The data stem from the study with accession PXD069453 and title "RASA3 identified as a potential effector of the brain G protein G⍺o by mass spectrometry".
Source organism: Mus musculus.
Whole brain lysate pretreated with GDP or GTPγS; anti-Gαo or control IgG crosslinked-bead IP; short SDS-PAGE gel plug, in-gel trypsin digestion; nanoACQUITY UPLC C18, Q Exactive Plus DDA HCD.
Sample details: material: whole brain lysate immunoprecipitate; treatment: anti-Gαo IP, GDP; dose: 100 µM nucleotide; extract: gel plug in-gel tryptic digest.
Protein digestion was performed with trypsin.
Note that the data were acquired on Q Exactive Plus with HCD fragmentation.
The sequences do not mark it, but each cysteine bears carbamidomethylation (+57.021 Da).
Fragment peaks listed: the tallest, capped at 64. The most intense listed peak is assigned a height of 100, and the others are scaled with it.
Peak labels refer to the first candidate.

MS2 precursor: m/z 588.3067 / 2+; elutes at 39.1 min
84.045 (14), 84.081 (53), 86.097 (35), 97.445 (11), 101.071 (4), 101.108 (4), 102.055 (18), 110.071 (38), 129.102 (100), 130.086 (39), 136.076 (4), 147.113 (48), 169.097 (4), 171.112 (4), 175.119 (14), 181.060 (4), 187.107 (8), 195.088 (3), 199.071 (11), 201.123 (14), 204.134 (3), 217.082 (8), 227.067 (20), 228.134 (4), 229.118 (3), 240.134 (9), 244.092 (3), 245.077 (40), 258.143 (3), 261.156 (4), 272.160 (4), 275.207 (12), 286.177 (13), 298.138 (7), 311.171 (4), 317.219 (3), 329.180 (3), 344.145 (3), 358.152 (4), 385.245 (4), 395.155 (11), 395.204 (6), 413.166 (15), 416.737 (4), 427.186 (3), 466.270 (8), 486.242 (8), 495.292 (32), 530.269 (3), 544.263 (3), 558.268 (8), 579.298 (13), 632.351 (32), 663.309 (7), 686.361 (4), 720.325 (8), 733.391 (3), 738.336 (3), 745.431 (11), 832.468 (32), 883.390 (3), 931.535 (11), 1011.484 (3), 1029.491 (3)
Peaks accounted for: 147.113 -> y1 +K, 275.207 -> y2 +K, 495.292 -> y4 +GY, 632.351 -> y5 +H, 745.431 -> y6 +L, 832.468 -> y7 +S, 416.737 -> y7^2, 931.535 -> y8 +V, 466.270 -> y8^2, 245.077 -> b2 +ED, 344.145 -> b3 +V, 544.263 -> b5 +SL, 738.336 -> b7 +HG, 1029.491 -> b9 +YK, 129.102 -> y1-H2O, 130.086 -> y1-NH3, 227.067 -> b2-H2O, 413.166 -> b4-H2O, 663.309 -> b6-H2O, 720.325 -> b7-H2O, 883.390 -> b8-H2O, 1011.484 -> b9-H2O, 102.055 -> a1, 217.082 -> a2, 579.298 -> parent-H2O^2, 169.097 -> int. VS-H2O, 187.107 -> int. VS, 195.088 -> int. HG, 201.123 -> int. SL, 358.152 -> int. HGY, 395.204 -> int. SLHG, 486.242 -> int. HGYK, 84.045 -> imm(E-H2O), 84.081 -> imm(K-NH3), 86.097 -> imm(L/I), 101.108 -> imm(K), 110.071 -> imm(H), 136.076 -> imm(Y)
Rank 1: EDVSLHGYKK
Probability: 0.99
Formula: C52H82N14O17
Protein: Twinfilin-1 (Twf1, Q91YR1)
Stretches of unproven order: E1-D2